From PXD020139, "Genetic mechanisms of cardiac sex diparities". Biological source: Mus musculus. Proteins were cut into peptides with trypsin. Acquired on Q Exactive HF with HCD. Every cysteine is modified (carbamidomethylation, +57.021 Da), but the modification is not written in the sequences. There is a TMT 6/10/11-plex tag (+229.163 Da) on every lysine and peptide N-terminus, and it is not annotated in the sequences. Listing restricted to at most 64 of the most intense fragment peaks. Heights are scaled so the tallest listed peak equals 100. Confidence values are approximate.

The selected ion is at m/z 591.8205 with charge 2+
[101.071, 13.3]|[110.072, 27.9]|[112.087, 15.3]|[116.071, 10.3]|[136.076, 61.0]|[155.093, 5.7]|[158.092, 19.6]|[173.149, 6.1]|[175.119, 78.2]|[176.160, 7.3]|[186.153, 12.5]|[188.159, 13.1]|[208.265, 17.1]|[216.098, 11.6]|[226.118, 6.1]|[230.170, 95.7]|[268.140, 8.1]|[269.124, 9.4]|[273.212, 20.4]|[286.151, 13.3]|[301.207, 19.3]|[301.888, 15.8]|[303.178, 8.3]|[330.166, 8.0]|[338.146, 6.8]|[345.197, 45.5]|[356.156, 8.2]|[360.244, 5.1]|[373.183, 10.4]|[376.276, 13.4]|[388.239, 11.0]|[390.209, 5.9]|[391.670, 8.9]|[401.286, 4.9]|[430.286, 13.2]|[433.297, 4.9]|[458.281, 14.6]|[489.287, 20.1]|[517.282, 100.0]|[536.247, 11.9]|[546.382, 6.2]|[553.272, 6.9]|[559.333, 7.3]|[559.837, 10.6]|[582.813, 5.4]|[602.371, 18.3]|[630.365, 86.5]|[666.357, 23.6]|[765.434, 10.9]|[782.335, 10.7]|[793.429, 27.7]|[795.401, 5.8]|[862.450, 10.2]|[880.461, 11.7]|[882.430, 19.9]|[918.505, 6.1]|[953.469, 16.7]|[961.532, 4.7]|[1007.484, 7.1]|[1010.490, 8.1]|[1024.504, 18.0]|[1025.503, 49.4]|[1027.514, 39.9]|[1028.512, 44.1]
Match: ASEIYSQR, 99%
Modified residues: only the fixed ones; Chemical formula: C48[13C]4H84N13[15N]O17; Calculated mass: 1181.6243 Da; Precursor error: +1.8 ppm; Bond coverage: 7 of 7; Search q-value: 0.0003; Taxon: Mus musculus; Precursor neutral mass: 1181.626 Da; Stretches of unproven order: none
Peak labels:
* 101.071 = Q immonium
* 112.087 = R-NH3 immonium
* 136.076 = Y immonium
* 158.092 = y1-NH3
* 175.119 = y1
* 216.098 = internal SQ
* 230.170 = cleaved tag
* 273.212 = a1
* 286.151 = y2-NH3
* 301.207 = b1
* 303.178 = y2
* 330.166 = internal SEI
* 360.244 = a2
* 373.183 = y3-NH3
* 388.239 = b2
* 390.209 = y3
* 489.287 = a3
* 517.282 = b3
* 536.247 = y4-NH3
* 553.272 = y4
* 582.813 = prec-H2O 2+
* 602.371 = a4
* 630.365 = b4
* 666.357 = y5
* 765.434 = a5
* 793.429 = b5
* 795.401 = y6
* 862.450 = b6-H2O
* 880.461 = b6
* 882.430 = y7